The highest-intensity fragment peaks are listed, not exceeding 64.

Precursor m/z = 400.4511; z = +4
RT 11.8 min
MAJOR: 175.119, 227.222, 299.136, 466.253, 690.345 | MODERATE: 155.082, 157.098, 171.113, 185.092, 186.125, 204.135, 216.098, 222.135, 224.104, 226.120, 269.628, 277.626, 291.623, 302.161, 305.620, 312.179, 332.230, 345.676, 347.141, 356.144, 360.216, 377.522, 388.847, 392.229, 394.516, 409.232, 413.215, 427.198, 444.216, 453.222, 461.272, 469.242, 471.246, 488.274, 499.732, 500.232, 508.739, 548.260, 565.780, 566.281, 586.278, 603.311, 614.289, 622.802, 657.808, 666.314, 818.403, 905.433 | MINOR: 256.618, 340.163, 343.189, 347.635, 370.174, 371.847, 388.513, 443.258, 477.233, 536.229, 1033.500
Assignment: VAPSGGPQSQSHGPHR, high, 99%
Mods: none | Calculated monoisotopic mass: 1597.7710 Da | Share of listed intensity explained: 61% | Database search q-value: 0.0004 | Taxon: Danio rerio | Observed mass: 1597.775 Da | Cleavage: one end was not made by the enzyme | Order not shown by the fragments: V1-A2
Fragment matches:
466.253 y_4
299.136 internal-PSGG
175.119 y_1
690.345 y_6
171.113 b_2
508.739 y_9-NH3^2
157.098 internal-PS-CO
453.222 y_8^2
905.433 y_8
666.314 y_13^2
312.179 y_2
345.676 y_6^2
603.311 y_5
409.232 y_3
818.403 y_7
566.281 y_10^2 iso1
302.161 y_5^2
226.120 internal-PQ
565.780 y_10^2
185.092 internal-PS
657.808 y_13-NH3^2
216.098 internal-QS
622.802 y_12^2
614.289 y_12-NH3^2
444.216 y_8-H2O^2
377.522 y_10^3
155.082 internal-GP
469.242 b_6
1033.500 y_9
370.174 internal-GPQS
340.163 internal-GGPQ

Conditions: In terms of species, the sample is from Danio rerio. Protease used: trypsin. Ions fragmented via HCD.